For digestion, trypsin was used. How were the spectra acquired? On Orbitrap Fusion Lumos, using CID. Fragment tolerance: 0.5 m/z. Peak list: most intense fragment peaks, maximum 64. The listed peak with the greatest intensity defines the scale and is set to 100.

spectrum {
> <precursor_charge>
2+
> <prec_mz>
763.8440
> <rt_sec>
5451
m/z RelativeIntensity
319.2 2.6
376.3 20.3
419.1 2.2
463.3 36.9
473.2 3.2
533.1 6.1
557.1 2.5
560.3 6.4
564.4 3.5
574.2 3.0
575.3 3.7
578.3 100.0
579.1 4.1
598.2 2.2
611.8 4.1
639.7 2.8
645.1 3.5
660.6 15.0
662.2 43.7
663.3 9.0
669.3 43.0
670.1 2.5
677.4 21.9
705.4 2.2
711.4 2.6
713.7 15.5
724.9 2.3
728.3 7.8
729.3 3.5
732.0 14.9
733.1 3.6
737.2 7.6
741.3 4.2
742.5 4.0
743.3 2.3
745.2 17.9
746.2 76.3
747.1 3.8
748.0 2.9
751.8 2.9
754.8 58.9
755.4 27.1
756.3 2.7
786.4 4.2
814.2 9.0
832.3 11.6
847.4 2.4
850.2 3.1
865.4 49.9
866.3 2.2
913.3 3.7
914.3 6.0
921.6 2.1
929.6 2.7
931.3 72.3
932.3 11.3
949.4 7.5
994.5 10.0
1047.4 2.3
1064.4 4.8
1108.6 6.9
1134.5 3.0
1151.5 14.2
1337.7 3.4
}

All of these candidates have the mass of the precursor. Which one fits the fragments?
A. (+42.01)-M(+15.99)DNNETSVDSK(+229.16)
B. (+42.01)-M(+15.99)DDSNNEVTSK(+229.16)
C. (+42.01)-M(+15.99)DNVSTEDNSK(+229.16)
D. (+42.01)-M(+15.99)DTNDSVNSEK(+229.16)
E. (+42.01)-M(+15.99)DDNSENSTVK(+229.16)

A.

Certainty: high, 99%
Matched peaks: 376.3 = y_1; 463.3 = y_2; 578.3 = y_3; 677.4 = y_4; 865.4 = y_6; 994.5 = y_7; 1108.6 = y_8; 611.8 = y_9 2+; 1337.7 = y_10; 669.3 = y_10 2+; 419.1 = b_3; 533.1 = b_4; 662.2 = b_5; 850.2 = b_7; 949.4 = b_8; 1064.4 = b_9; 1151.5 = b_10; 560.3 = y_3-H2O; 847.4 = y_6-H2O; 660.6 = y_10-H2O 2+; 645.1 = b_5-NH3; 745.2 = b_6-H2O; 832.3 = b_7-H2O; 931.3 = b_8-H2O; 1047.4 = b_9-NH3; 754.8 = p-H2O 2+; 579.1 = y_3 isotope; 663.3 = b_5 isotope; 866.3 = y_6 isotope; 932.3 = b_8-H2O isotope